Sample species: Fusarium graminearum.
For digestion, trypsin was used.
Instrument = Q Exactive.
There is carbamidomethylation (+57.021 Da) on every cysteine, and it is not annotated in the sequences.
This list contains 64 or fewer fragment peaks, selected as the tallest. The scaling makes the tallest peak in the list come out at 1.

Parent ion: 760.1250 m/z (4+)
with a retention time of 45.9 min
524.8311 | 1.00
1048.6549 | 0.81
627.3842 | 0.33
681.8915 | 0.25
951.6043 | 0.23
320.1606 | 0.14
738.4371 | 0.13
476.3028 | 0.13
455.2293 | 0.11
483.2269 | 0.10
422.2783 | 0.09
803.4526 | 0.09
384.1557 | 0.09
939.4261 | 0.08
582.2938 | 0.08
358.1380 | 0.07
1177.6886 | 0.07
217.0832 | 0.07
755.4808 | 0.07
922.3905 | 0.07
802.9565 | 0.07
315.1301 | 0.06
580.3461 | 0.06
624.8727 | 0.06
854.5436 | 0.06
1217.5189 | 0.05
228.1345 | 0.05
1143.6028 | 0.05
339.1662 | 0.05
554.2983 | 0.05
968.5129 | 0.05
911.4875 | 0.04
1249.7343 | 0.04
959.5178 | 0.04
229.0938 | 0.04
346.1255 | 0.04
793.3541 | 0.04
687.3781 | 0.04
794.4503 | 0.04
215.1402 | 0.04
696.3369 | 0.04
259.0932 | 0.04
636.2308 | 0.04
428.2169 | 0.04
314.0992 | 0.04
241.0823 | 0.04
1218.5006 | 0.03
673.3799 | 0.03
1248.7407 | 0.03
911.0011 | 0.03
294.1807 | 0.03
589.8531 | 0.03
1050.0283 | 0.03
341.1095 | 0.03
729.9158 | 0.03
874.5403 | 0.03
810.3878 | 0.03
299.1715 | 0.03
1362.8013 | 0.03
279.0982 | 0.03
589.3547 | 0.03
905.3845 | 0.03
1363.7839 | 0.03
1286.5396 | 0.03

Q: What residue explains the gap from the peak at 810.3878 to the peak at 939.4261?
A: The gap is 129.0383, which matches glutamate (E), residue mass 129.0426.

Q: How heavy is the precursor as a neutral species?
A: 3036.471 Da [(m/z − 1.00728) × 4].

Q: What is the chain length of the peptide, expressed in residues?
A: 26 residues long.

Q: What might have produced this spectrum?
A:
1) VGYYVNNEYDSEELNAEPPVKPIIER (secure)

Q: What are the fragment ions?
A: [(524.8311, "y9^2+"), (1048.6549, "y9"), (627.3842, "y5"), (681.8915, "y12^2+"), (951.6043, "y8"), (320.1606, "b3"), (738.4371, "y13^2+"), (476.3028, "y8^2+"), (455.2293, "a4"), (483.2269, "b4"), (422.2783, "internal PPVK"), (803.4526, "y14^2+ isotope"), (384.1557, "internal GYY"), (939.4261, "b8"), (582.2938, "b5"), (358.1380, "internal NNE"), (1177.6886, "y10"), (217.0832, "internal SE"), (755.4808, "y6"), (922.3905, "b8-NH3"), (802.9565, "y14^2+"), (315.1301, "internal NAE"), (580.3461, "y10-H2O^2+"), (624.8727, "y11^2+"), (854.5436, "y7"), (1217.5189, "b10"), (228.1345, "internal LN"), (554.2983, "a5"), (968.5129, "y17^2+"), (1249.7343, "y11 isotope"), (959.5178, "y17-H2O^2+"), (229.0938, "internal NN"), (346.1255, "internal SEE"), (793.3541, "b7-NH3"), (794.4503, "y14-NH3^2+"), (696.3369, "b6"), (259.0932, "internal EE"), (428.2169, "internal ELNA"), (241.0823, "internal EE-H2O"), (673.3799, "y12-NH3^2+"), (1248.7407, "y11"), (911.0011, "y16^2+"), (294.1807, "internal PPV"), (589.8531, "y10^2+ isotope"), (1050.0283, "y18^2+"), (729.9158, "y13-NH3^2+"), (810.3878, "b7"), (299.1715, "internal LNA"), (279.0982, "internal YD"), (589.3547, "y10^2+"), (1286.5396, "b11-H2O")]

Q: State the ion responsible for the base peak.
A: The ion at m/z 524.8311 is y9^2+, corresponding to the last 9 residues (PPVKPIIER), charge 2+.